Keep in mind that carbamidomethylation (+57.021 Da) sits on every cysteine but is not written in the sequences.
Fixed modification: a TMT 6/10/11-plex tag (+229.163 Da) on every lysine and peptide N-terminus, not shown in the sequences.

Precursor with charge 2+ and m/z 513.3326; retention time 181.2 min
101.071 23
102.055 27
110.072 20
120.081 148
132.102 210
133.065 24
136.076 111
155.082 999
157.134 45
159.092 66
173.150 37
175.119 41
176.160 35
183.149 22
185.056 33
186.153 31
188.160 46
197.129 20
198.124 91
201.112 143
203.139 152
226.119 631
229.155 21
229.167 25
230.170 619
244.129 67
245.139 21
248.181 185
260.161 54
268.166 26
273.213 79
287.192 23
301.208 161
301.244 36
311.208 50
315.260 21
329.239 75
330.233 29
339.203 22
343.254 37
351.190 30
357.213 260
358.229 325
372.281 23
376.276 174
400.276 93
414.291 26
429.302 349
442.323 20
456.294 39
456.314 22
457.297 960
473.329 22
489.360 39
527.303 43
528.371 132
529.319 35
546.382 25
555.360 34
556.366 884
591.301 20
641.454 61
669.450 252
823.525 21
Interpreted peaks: y1 (132.102) | y2 (203.139) | y3 (260.161) | y4 (357.213) | b1 (301.208) | b2 (358.229) | b3 (457.297) | b4 (556.366) | b5 (669.450) | b7 (823.525) | y4-H2O (339.203) | a1 (273.213) | a2 (330.233) | a3 (429.302) | a4 (528.371) | a5 (641.454) | int(PG) (155.082) | int(PGA) (226.119) | int(LPG) (268.166) | tag ion (230.170)
Candidate: AGVVLPGAL - 99%
Modified residues: only the fixed ones | Backbone bonds with an ion: 8 of 8 | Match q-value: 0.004 | Order not fixed by the main ion series: none

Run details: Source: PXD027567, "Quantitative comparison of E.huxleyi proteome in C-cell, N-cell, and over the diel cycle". organism=Emiliania huxleyi. Proteolysis: trypsin. Acquired on Q Exactive HF with HCD.